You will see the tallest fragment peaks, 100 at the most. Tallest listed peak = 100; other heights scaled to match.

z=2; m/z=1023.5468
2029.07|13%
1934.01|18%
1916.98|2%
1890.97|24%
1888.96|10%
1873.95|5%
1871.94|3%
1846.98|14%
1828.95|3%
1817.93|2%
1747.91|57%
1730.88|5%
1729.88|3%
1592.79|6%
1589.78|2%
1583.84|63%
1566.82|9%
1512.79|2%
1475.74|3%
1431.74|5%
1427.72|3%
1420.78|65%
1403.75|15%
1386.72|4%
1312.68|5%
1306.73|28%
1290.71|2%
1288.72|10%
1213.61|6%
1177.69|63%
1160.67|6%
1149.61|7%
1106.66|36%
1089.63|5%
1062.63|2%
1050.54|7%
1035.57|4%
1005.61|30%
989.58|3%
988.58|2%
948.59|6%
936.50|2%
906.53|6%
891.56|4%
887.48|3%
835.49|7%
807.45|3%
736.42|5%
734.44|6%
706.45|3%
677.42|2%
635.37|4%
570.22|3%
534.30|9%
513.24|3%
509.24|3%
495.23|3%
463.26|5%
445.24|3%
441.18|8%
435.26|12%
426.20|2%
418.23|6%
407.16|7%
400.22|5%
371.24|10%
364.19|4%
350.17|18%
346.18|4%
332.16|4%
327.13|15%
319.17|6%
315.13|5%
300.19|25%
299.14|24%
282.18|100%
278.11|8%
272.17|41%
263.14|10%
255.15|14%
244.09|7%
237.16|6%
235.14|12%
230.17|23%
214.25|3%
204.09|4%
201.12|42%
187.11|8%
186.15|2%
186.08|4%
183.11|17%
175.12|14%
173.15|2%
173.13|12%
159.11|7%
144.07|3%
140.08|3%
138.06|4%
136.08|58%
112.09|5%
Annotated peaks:
- y1, 175.12
- y2, 272.17
- y3, 371.24
- y4, 534.30
- y5, 891.56
- y6, 948.59
- y7, 1005.61
- y8, 1106.66
- y9, 1177.69
- y10, 1306.73
- y11, 1420.78
- y12, 1583.84
- b2, 201.12
- b3, 300.19
- b4, 463.26
- b12, 1512.79
- b15^2, 936.50
- y2-NH3, 255.15
- y7-NH3, 988.58
- y8-NH3, 1089.63
- y9-NH3, 1160.67
- y10-H2O, 1288.72
- y11-NH3, 1403.75
- y12-NH3, 1566.82
- y13-NH3, 1729.88
- y14-NH3, 1828.95
- b2-H2O, 183.11
- b3-H2O, 282.18
- b4-H2O, 445.24
- a2, 173.13
- a4, 435.26
- SV-CO internal, 159.11
- SV internal, 187.11
- VY-CO internal, 235.14
- NE internal, 244.09
- VY internal, 263.14
- YN internal, 278.11
- YY-CO internal, 299.14
- NEA internal, 315.13
- YY internal, 327.13
- SVY-H2O internal, 332.16
- SVY internal, 350.17
- YNE internal, 407.16
- VYY internal, 426.20
- YYN internal, 441.18
- SVYY internal, 513.24
- YYNE internal, 570.22
- GGK[TMT6plex]Y internal, 635.37
- GK[TMT6plex]YV internal, 677.42
- Imm-R-NH3, 112.09
- Imm-Y, 136.08
- intact tag, 230.17
- y7-NH3+i, 989.58
- y13-NH3+i, 1730.88
Possible peptides:
  ISVYYNEATGGK[TMT6plex]YVPR, probability 0.99
Modified residues: a TMT 6/10/11-plex tag on K12; Formula: C91[13C]4H145N22[15N]O27; Error: +0.3 ppm; Explained intensity: 75%; Cleavages seen: 14 of 15; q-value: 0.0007; Source protein: Tubulin beta chain (TUBB, P07437); Position in protein: 47-62; Organism: Homo sapiens; Order not shown by the fragments: I1-S2

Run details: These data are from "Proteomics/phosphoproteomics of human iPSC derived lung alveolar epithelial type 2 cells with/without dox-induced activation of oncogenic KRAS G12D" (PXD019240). The biological material was derived from Homo sapiens. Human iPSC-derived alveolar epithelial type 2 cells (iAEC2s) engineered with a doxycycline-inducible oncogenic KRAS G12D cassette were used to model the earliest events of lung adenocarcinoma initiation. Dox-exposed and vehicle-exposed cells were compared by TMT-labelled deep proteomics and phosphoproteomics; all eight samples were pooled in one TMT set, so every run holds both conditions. Experimental condition: strain: iPSC line with NKX2-1 GFP and SFTPC tdTomato reporters; material: iPSC-derived alveolar epithelial type 2 cells; genotype: doxycycline-inducible KRAS G12D in AAVS1; extract: whole proteome; tmt mix: doxycycline vs vehicle. Protein digestion was performed with trypsin. Source instrument: Q Exactive HF-X. Charge deconvolution was applied to those fragments whose charge was readable.